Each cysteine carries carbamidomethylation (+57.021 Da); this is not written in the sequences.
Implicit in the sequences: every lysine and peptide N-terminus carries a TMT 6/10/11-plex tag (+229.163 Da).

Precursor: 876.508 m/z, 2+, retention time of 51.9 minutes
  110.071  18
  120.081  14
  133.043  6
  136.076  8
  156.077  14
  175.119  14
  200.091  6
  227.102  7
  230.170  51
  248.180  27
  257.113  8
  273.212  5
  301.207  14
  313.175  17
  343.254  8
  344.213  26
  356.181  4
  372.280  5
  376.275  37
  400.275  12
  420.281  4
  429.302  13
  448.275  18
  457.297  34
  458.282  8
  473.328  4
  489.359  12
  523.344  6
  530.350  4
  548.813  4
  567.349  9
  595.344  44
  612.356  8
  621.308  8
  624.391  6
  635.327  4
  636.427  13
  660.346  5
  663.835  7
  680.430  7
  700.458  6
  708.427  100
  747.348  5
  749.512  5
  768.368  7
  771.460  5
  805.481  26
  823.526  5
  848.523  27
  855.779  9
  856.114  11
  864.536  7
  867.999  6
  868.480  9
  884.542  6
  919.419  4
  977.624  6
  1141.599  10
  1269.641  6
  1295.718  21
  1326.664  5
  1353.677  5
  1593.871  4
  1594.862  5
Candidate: NIPQADIFTFK (0.99)
PTMs: only the fixed ones; Elemental formula: C77[13C]8H132N16[15N]2O21; Explained intensity: 28%; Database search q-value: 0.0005; Organism: Oceanidesulfovibrio marinus; Precursor neutral mass: 1751.001 Da; Residues the ladder does not order: P3-D6
Ion assignments: 376.28 = y1; 523.34 = y2; 624.39 = y3; 771.46 = y4; 884.54 = y5; 1295.72 = y9; 344.21 = b1; 457.30 = b2; 429.30 = a2; 868.00 = precursor-NH3^2+; 120.08 = immonium F; 230.17 = intact tag

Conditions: The sample was taken from Oceanidesulfovibrio marinus. Proteins were subjected to digestion with trypsin. Spectra were acquired by HCD fragmentation; the instrument was Q Exactive Plus.